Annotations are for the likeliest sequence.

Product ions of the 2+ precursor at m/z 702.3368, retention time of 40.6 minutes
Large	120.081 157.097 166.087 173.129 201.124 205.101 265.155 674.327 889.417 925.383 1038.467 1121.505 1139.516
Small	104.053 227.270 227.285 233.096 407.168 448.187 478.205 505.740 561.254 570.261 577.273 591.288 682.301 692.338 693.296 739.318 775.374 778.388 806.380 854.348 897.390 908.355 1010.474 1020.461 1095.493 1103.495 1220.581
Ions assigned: 166.087 -> y1, 265.155 -> y2, 233.096 -> b2, 448.187 -> b4, 682.301 -> b6, 739.318 -> b7, 854.348 -> b8, 925.383 -> b9, 1038.467 -> b10, 1139.516 -> b11, 570.261 -> b11²⁺, 908.355 -> b9-NH3, 1020.461 -> b10-H2O, 1121.505 -> b11-H2O, 561.254 -> b11-H2O²⁺, 1220.581 -> b12-H2O, 205.101 -> a2, 897.390 -> a9, 1010.474 -> a10, 173.129 -> int(TV-CO), 201.124 -> int(TV), 407.168 -> int(PHGD), 478.205 -> int(PHGDA), 591.288 -> int(PHGDAI), 104.053 -> immonium M, 120.081 -> immonium F
Putative peptide: TMNTPHGDAITVF
P(correct): 99%
Modified residues: none | Elemental formula: C61H94N16O20S | Bonds covered: 9 of 12 | Specificity: one end was not made by the enzyme | Order not shown by the fragments: T1-M2, N3-T4, P5-H6

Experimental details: For digestion, trypsin was used. Peptides were fragmented with HCD.